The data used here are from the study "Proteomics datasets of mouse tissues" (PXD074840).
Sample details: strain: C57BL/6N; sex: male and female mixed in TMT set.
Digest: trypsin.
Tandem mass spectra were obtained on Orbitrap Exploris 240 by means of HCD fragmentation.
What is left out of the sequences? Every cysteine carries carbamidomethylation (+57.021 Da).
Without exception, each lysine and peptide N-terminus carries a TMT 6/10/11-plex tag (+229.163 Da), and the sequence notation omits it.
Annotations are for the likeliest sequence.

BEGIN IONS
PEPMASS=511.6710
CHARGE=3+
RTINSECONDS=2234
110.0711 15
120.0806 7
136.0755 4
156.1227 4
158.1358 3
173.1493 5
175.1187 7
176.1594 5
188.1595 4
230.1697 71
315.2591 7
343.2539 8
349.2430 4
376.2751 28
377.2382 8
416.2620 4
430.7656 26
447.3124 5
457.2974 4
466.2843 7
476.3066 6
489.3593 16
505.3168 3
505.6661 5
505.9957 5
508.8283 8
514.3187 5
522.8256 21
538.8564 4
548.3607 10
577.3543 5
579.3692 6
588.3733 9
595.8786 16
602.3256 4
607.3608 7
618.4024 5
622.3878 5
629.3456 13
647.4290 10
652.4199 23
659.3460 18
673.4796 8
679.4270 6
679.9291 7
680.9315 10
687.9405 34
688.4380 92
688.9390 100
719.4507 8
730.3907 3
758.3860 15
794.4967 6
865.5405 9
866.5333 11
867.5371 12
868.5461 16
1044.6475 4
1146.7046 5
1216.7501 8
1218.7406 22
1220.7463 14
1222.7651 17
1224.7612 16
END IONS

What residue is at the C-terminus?
Lysine, i.e. K.

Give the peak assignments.
376.28 y1, 489.36 y2, 618.40 y3, 719.45 y4, 538.86 y5++, 595.88 y6++, 343.25 b1, 457.30 b2, 1044.65 b5, 522.83 b5++, 579.37 b6++, 315.26 a1, 505.67 precursor-H2O+++, 506.00 precursor-NH3+++, 230.17 whole tag

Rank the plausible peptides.
LNKTELK, probability 0.90; KASDALLK, probability 0.05
More than one peptide fits the precursor and some of the fragments.